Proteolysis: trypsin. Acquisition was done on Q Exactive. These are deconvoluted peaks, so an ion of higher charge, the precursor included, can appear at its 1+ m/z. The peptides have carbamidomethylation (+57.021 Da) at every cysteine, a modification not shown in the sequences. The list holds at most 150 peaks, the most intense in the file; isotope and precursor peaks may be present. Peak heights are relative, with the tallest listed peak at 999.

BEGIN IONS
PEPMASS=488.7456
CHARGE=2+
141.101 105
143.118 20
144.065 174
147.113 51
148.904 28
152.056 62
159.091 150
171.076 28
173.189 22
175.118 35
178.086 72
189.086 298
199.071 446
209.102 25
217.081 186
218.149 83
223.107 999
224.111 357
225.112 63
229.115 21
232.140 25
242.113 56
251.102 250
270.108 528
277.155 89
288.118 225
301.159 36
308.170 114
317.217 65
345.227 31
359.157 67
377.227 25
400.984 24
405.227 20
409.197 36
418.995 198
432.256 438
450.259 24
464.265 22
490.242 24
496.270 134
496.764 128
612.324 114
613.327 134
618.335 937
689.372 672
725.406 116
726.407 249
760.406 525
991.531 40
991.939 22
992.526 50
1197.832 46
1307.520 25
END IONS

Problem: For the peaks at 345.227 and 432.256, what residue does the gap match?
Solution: Observed 87.029, residue mass 87.032, matched to serine (S).

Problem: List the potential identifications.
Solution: DTAAWSLGR 99%

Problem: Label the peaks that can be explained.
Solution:
618.335 y_5
689.372 y_6
270.108 b_3-H2O
760.406 y_7
199.071 b_2-H2O
432.256 y_4
189.086 a_2
288.118 b_3
217.081 b_2
159.091 Imm-W
359.157 b_4
301.159 y_5-NH3++
175.118 y_1
345.227 y_3
232.140 y_2

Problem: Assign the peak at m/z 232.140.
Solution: The peak at m/z 232.140 comes from y_2, that is, the last 2 residues (GR), charge 1+.

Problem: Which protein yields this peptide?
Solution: Importin N-terminal domain-containing protein (imb-1, Q9BIB8), residues 432 to 440.

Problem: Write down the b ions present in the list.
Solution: b2, b3 and b4.